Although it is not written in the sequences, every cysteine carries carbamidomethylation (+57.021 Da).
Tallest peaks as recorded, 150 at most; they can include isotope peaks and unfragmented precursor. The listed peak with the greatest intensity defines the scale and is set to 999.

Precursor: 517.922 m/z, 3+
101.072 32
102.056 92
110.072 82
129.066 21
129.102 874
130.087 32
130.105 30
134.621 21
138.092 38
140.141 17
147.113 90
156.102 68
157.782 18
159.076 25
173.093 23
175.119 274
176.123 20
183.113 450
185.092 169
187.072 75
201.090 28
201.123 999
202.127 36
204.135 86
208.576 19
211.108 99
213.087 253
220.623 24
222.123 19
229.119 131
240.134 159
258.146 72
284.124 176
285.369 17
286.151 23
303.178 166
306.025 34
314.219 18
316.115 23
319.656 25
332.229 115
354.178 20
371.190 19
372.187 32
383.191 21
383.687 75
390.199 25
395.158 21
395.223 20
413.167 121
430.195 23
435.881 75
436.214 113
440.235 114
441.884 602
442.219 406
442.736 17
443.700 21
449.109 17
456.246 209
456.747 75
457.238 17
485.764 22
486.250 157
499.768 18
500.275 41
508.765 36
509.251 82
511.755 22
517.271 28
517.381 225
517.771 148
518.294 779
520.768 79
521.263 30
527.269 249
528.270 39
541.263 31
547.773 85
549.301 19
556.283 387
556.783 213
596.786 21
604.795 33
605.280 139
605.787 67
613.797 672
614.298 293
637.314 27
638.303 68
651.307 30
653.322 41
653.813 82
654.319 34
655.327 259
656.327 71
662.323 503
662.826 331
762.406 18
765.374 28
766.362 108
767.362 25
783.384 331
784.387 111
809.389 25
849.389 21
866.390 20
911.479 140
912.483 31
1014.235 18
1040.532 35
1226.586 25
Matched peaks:
101.072	Imm-Q
102.056	a1
110.072	Imm-H
159.076	internal DA-CO
175.119	y1
176.123	y1+i
185.092	internal PD-CO
187.072	internal DA
201.123	a2
202.127	a2+i
211.108	b2-H2O
213.087	internal PD
220.623	y3^2
229.119	b2
240.134	internal EK-H2O
258.146	internal EK
284.124	internal PDA
286.151	y2-NH3
303.178	y2
316.115	internal DAE
319.656	y5-NH3^2
383.191	y6-H2O^2
383.687	y6-NH3^2
413.167	internal PDAE
440.235	y3
441.884	y11^3
442.219	y11^3+i
456.246	y7^2
456.747	y7^2+i
457.238	internal AEKQ
511.755	y8-H2O^2
520.768	y8^2
527.269	y4
528.270	y4+i
541.263	internal PDAEK
547.773	y9-NH3^2
556.283	y9^2
556.783	y9^2+i
604.795	y10-H2O^2
605.280	y10-NH3^2
605.787	y10-NH3^2+i
613.797	y10^2
614.298	y10^2+i
637.314	y5-H2O
638.303	y5-NH3
653.322	y11-H2O^2
653.813	y11-NH3^2
654.319	y11-NH3^2+i
655.327	y5
656.327	y5+i
662.323	y11^2
662.826	y11^2+i
765.374	y6-H2O
766.362	y6-NH3
767.362	y6-NH3+i
783.384	y6
784.387	y6+i
911.479	y7
912.483	y7+i
1040.532	y8
1226.586	y10
Best hit: EVPDAEKQQSHQR
Probability correct: 99%
Alternative assignments: none in contention
Modifications: none
Formula: C63H102N22O24
Share of listed intensity explained: 69%
Bond coverage: 11 of 12
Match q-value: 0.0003
From protein: Interferon-induced protein with tetratricopeptide repeats 3 (IFIT3, O14879)
Residues: 351-363
Order not shown by the fragments: E1-V2

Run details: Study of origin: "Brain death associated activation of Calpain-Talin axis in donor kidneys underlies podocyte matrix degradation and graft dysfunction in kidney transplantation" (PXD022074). Taxonomy: Homo sapiens. The sample: run type: fraction series; material: kidney cortex biopsy, pooled; fraction: gel slice 12. Enzymatic digestion was performed using trypsin. Instrument | Q Exactive HF.